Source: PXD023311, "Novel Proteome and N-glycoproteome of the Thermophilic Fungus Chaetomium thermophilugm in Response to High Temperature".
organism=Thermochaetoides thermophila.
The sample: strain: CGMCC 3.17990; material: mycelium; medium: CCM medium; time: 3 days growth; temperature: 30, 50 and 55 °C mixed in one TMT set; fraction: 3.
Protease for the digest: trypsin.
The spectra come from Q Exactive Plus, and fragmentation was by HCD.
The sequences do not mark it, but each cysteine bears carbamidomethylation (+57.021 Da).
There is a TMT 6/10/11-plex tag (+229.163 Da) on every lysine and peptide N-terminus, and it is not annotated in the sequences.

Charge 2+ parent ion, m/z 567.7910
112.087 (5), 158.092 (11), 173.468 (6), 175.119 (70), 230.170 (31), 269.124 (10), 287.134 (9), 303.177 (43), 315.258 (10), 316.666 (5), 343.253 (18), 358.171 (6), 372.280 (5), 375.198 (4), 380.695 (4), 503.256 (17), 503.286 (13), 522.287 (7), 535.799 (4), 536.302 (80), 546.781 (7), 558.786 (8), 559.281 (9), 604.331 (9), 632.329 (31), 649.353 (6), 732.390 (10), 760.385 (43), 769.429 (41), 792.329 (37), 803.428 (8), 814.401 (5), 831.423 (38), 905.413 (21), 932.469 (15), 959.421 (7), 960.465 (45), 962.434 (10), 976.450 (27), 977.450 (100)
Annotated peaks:
mz,ion
175.119,y1
375.198,y3
503.256,y4
792.329,y6
343.253,b1
503.286,b2
632.329,b3
760.385,b4
831.423,b5
960.465,b6
158.092,y1-NH3
287.134,y2-NH3
358.171,y3-NH3
814.401,b5-NH3
315.258,a1
604.331,a3
732.390,a4
803.428,a5
932.469,a6
558.786,prec-H2O++
559.281,prec-NH3++
112.087,imm. R-NH3
230.170,whole tag
Candidates:
- LCEQAER | 0.99
Modifications: only the fixed ones
Elemental formula: C43[13C]4H80N13[15N]O16S
Calculated mass: 1133.5702 Da
Share of listed intensity explained: 54%
Cleavages seen: 6 of 6
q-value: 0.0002
Taxon: Chaetomium thermophilum
Precursor neutral mass: 1133.567 Da